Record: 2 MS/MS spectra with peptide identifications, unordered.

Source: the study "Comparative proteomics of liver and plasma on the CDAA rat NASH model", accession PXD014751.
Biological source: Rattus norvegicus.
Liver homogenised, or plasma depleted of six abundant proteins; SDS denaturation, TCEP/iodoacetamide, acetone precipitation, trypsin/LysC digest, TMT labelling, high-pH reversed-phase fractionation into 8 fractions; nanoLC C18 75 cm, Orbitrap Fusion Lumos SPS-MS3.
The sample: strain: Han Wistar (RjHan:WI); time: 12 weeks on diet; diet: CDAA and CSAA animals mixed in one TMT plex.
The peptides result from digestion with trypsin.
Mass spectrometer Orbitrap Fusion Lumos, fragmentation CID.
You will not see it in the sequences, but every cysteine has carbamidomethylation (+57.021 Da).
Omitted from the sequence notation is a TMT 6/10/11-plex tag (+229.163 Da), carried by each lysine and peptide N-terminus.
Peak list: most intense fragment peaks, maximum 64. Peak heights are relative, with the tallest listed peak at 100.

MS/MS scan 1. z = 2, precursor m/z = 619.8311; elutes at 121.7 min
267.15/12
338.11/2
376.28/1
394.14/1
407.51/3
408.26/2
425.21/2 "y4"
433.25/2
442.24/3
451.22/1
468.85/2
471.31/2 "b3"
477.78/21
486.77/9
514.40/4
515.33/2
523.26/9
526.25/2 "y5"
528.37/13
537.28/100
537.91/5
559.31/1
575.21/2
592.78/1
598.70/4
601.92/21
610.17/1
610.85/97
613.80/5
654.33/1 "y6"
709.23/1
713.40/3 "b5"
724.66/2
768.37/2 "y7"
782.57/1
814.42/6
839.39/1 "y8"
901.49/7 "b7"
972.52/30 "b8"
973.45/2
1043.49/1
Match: AVANQTSATF
Conf.: probable
Monoisotopic mass: 1237.6506 Da
Protein: 26S proteasome regulatory subunit 4 (Psmc1, P62193)
Neutral mass: 1237.648 Da
Termini: one end was not made by the enzyme
Order not shown by the fragments: A1-V2, T9-F10

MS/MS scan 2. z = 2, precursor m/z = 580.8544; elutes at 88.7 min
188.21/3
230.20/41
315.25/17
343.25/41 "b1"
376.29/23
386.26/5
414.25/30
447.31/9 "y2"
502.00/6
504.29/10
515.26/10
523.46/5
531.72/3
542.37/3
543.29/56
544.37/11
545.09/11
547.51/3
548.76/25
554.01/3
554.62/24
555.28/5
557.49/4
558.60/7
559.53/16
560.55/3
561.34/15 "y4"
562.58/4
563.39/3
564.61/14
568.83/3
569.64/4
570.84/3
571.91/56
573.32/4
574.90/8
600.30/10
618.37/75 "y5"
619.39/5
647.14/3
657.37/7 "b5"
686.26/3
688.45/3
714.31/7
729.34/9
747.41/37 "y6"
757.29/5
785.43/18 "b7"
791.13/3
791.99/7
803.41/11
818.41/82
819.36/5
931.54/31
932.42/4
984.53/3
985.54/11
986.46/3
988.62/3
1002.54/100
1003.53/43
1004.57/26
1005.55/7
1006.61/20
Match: LAEGGGAK
Conf.: secure
Monoisotopic mass: 1159.6967 Da
Neutral mass: 1159.694 Da
Termini: one end was not made by the enzyme
Order not shown by the fragments: none